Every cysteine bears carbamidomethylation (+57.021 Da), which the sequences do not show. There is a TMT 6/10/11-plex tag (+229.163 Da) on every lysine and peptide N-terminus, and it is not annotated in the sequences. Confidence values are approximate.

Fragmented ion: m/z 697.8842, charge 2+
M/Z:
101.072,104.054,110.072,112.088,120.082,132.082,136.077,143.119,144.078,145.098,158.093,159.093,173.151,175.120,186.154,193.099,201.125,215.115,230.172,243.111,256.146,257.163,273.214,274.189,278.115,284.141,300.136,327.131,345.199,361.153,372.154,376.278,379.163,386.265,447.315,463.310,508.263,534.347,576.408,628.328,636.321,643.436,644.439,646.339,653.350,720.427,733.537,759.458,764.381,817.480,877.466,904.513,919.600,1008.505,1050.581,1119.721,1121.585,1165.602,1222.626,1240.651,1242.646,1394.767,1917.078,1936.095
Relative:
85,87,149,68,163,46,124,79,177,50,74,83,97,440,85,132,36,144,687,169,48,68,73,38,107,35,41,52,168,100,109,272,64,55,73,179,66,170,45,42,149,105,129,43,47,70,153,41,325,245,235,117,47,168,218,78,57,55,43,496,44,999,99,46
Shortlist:
* DYQQLMIVR, 99%
Molecular formula: C59[13C]4H104N15[15N]O17S; Calculated monoisotopic mass: 1393.7591 Da; Precursor error: -3.7 ppm; Share of listed intensity explained: 47%; Cleavages seen: 8 of 8; From protein: Pantothenate synthetase (panC, Q0K7I6); Position in protein: 147-155; Taxon: Cupriavidus necator; Measured neutral mass: 1393.754 Da; Residues the ladder does not order: none
Ions assigned: prec = 1394.767, tag ion = 230.172, y1 = 175.120, b4 = 764.381, b5 = 877.466, y8 = 1050.581, b1 = 345.199, b6 = 1008.505, b3 = 636.321, imm. Y = 136.077, imm. M = 104.054, imm. Q = 101.072, y1-NH3 = 158.093, y2-NH3 = 257.163, imm. R-NH3 = 112.088, b2 = 508.263, b7 = 1121.585, y6 = 759.458, y2 = 274.189

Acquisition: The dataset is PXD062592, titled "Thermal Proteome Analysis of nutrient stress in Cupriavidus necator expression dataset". The material is from Cupriavidus necator H16. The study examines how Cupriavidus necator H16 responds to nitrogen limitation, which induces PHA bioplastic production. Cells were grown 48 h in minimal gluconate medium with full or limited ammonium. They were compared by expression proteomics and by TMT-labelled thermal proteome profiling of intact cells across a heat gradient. Sample conditions: strain: H16; material: cells. Cleavage enzyme: trypsin. For these measurements the instrument was Q Exactive. Fragment peaks have been charge-reduced to 1+ wherever their charge could be determined.